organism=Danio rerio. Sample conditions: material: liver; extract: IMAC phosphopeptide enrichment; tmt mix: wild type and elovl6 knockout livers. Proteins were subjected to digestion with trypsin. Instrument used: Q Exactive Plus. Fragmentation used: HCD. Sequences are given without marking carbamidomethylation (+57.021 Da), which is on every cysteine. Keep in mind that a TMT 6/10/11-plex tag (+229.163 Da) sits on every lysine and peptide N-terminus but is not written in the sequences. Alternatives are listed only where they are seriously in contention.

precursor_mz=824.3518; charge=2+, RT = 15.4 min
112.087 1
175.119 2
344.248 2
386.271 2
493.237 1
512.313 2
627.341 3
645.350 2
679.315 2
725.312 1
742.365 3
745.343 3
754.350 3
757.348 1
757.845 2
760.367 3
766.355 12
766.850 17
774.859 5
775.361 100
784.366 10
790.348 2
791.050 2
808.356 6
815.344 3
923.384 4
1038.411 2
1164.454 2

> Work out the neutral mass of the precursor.
1646.689 Da. Working: subtract the proton mass 1.00728 from the m/z, then multiply by 2.

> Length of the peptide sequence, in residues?
Length: 12 residues.

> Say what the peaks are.
y1	175.12
y5	493.24
y6	679.32
y7	808.36
y8	923.38
y9	1038.41
b1	386.27
b4	725.31
y7-18	790.35
y11-98	1164.45
b3-98	512.31
b4-98	627.34
b5-98	742.37
precursor-98^2	775.36
precursor-18^2	815.34
imm(R-17)	112.09

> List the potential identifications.
RGS(ph)DDEWSSSGR - confident

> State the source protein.
Lipolysis-stimulated lipoprotein receptor (lsr, A0A0R4IPT5), residues 452 to 463.

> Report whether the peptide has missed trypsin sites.
1, namely after R1.